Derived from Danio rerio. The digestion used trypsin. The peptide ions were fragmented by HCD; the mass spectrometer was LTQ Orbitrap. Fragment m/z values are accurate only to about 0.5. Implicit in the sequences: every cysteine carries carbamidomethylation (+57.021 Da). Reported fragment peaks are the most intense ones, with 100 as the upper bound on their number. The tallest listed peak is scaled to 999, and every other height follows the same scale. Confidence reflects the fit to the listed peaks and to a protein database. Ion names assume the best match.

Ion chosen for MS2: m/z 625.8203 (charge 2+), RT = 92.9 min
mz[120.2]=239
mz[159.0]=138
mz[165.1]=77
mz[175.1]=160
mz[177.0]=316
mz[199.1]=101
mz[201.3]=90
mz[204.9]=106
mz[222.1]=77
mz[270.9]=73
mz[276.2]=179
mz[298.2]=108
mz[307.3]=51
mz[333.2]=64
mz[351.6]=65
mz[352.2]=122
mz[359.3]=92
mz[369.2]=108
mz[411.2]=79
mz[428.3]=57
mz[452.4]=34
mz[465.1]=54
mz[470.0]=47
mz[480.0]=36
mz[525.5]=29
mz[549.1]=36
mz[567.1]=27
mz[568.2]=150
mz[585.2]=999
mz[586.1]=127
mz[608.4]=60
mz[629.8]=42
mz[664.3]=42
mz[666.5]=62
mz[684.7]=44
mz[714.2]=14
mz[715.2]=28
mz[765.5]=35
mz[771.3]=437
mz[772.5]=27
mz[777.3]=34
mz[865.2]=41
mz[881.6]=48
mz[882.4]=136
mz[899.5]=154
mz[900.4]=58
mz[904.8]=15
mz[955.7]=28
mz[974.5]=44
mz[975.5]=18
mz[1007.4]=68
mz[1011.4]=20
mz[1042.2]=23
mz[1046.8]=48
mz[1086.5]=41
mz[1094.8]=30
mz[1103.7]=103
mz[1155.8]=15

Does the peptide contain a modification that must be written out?
No modifications to list.

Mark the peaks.
| m/z | ion |
|---|---|
| 175.1 | y1 +R |
| 359.3 | y3 +AL |
| 585.2 | y5 +PE |
| 771.3 | y6 +W |
| 899.5 | y7 +Q |
| 1103.7 | y9 +GF |
| 204.9 | b2 +FG |
| 352.2 | b3 +F |
| 480.0 | b4 +Q |
| 568.2 | y5-NH3 |
| 881.6 | y7-H2O |
| 882.4 | y7-NH3 |
| 1086.5 | y9-NH3 |
| 177.0 | a2 |
| 159.0 | imm(W) |
| 586.1 | y5 M+1 |
| 772.5 | y6 M+1 |
| 900.4 | y7 M+1 |

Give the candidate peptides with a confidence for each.
FGFQWPEALR
How sure: firm
Could also be: -

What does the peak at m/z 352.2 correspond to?
What appears at m/z 352.2 is b3, namely the first 3 residues (FGF), charge 1+.

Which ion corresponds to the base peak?
That's y5 at m/z 585.2, in other words the last 5 residues (PEALR), charge 1+.